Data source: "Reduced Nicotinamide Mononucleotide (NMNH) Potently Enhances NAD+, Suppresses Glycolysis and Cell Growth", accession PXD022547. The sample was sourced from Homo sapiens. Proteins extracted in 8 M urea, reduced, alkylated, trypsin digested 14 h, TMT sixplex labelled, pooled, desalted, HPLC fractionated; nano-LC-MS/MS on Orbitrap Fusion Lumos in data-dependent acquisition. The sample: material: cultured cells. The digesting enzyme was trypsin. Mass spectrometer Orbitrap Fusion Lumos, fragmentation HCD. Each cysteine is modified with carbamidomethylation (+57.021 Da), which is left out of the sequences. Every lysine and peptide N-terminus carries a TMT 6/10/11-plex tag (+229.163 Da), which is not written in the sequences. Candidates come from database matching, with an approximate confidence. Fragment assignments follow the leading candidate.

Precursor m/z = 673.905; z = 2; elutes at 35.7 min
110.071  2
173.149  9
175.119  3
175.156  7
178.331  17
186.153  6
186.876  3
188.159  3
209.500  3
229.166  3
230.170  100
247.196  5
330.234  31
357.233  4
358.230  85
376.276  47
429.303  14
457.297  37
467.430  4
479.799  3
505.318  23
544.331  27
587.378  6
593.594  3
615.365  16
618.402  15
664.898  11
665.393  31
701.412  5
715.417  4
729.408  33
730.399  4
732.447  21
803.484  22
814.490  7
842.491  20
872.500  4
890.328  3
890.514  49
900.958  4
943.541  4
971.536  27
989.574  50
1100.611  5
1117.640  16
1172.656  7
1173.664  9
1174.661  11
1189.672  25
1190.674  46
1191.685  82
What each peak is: {"230.17": "tag ion", "330.23": "a1+", "358.23": "b1+", "376.28": "y1+", "429.30": "a2+", "457.30": "b2+", "505.32": "y2+", "544.33": "b3+", "615.37": "b4+", "618.40": "y3+", "664.90": "precursor-H2O++", "665.39": "precursor-NH3++", "701.41": "a5+", "715.42": "y4-NH3+", "729.41": "b5+", "732.45": "y4+", "803.48": "y5+", "842.49": "b6+", "872.50": "y6-H2O+", "890.51": "y6+", "943.54": "a7+", "971.54": "b7+", "989.57": "y7+"}
Call: QVSANLEK (0.45); alternatively QVASNLEK (0.30)
The peaks leave doubt about the order of one residue pair.